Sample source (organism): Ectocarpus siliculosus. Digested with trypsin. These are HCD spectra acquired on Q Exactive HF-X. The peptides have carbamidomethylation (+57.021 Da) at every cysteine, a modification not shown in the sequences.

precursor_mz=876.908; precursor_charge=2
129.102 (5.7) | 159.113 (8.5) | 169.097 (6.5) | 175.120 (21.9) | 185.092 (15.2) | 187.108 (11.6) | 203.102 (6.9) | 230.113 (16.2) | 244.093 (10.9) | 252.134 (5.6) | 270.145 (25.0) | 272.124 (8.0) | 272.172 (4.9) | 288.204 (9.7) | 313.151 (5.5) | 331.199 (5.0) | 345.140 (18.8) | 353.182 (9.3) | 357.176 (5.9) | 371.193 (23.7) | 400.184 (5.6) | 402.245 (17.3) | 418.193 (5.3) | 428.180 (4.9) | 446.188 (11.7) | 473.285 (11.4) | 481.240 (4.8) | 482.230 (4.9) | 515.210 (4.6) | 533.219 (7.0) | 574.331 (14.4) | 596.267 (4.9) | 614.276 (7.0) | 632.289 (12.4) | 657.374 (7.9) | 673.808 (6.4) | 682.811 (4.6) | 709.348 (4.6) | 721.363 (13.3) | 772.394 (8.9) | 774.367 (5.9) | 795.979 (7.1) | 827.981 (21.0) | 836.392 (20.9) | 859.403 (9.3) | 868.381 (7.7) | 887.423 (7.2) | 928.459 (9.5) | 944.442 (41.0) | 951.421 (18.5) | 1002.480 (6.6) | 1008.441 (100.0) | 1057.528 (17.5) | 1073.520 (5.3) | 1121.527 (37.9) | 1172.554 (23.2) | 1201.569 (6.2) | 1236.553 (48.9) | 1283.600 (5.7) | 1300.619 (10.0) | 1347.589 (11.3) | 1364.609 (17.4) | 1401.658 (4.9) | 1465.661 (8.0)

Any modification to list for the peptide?
Yes - oxidation on M11.

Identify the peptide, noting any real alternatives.
1. VSTTQDLGDDM[+15.9949]TANLR, 99%

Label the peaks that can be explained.
159.113 (a2); 169.097 (b2-H2O); 175.120 (y1); 185.092 (int(TT-H2O)); 187.108 (b2); 203.102 (int(TT)); 230.113 (int(TQ)); 244.093 (int(QD)); 270.145 (b3-H2O); 288.204 (y2); 345.140 (int(TQD)); 357.176 (int(QDL)); 371.193 (b4-H2O); 402.245 (y3); 418.193 (int(STTQ)); 446.188 (int(TTQD)); 473.285 (y4); 574.331 (y5); 614.276 (b6-H2O); 632.289 (b6); 673.808 (y12-H2O 2+); 682.811 (y12 2+); 721.363 (y6); 772.394 (y7-CH4SO); 836.392 (y7); 887.423 (y8-CH4SO); 944.442 (y9-CH4SO); 951.421 (y8); 1008.441 (y9); 1057.528 (y10-CH4SO); 1121.527 (y10); 1172.554 (y11-CH4SO); 1236.553 (y11); 1300.619 (y12-CH4SO); 1347.589 (y12-NH3); 1364.609 (y12); 1401.658 (y13-CH4SO); 1465.661 (y13)

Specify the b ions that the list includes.
b2 and b6.

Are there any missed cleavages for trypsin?
The peptide contains none.